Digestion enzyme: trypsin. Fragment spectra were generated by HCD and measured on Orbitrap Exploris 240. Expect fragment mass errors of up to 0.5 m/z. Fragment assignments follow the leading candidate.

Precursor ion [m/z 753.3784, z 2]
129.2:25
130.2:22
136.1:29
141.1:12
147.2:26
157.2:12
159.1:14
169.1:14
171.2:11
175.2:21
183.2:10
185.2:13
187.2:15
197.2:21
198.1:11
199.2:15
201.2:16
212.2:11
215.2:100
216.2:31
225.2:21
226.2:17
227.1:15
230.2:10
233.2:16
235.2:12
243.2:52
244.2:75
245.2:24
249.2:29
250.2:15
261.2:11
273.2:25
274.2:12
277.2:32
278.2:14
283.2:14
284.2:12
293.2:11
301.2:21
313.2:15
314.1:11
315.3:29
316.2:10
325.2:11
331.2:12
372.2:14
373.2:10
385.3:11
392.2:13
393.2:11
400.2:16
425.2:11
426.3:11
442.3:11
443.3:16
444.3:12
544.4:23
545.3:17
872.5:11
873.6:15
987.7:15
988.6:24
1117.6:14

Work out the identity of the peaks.
129.2 y_1-H2O+
147.2 y_1+
215.2 a_2+
225.2 b_2-H2O+
243.2 b_2+
244.2 y_2+
315.3 y_3+
372.2 b_3-H2O+
426.3 y_4-NH3+
443.3 y_4+
544.4 y_5+
872.5 y_8+
987.7 y_9+

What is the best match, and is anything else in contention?
ELFEDSQLTQAPK
Estimated confidence: 0.99

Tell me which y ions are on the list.
y1, y2, y3, y4, y5, y8 and y9.